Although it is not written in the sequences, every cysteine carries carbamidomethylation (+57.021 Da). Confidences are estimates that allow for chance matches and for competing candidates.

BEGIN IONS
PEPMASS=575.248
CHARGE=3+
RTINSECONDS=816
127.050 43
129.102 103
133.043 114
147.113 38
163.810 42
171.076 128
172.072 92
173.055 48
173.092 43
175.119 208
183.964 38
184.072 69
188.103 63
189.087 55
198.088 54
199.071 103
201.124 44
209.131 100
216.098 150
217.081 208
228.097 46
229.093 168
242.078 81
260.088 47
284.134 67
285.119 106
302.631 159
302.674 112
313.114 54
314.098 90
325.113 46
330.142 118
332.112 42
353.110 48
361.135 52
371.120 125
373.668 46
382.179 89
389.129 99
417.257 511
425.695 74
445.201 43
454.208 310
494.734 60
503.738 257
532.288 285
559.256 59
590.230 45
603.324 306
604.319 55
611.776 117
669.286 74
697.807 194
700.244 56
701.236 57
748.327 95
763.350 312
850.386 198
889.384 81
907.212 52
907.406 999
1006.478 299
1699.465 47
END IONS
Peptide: GGNTGDSEVGSCADGGKR - confident
Chemical formula: C64H106N24O30S | Theoretical neutral mass: 1722.7227 Da | Explained intensity: 82% | Precursor neutral mass: 1722.722 Da | Residues the ladder does not order: G1-N3, S7-E8, G15-K17
Annotated peaks: 133.043 immonium C(cam), 172.072 int. GN, 173.055 int. GD, 175.119 y1, 188.103 int. NT-CO, 189.087 int. SE-CO, 198.088 int. NT-H2O, 199.071 int. SE-H2O, 209.131 y4(2+), 216.098 int. NT, 217.081 int. SE, 229.093 b3, 242.078 int. GDS-H2O, 260.088 int. GDS, 313.114 b4-NH3, 314.098 int. DSE-H2O, 330.142 b4, 332.112 int. DSE, 361.135 int. TGDS, 373.668 y7-NH3(2+), 382.179 y7(2+), 389.129 int. GDSE, 417.257 y4, 425.695 y8(2+), 445.201 y9-H2O(2+), 454.208 y9(2+), 494.734 y10-H2O(2+), 503.738 y10(2+), 532.288 y5, 559.256 y11-H2O(2+), 603.324 y6, 611.776 y12(2+), 669.286 y13(2+), 697.807 y14(2+), 700.244 b8-H2O, 701.236 b8-NH3, 748.327 y15(2+), 763.350 y7, 850.386 y8, 889.384 y9-H2O, 907.406 y9, 1006.478 y10

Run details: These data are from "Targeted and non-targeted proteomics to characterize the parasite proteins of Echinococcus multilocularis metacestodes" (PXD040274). The origin of the sample is Echinococcus multilocularis. Enzyme: trypsin. Frag. method: HCD.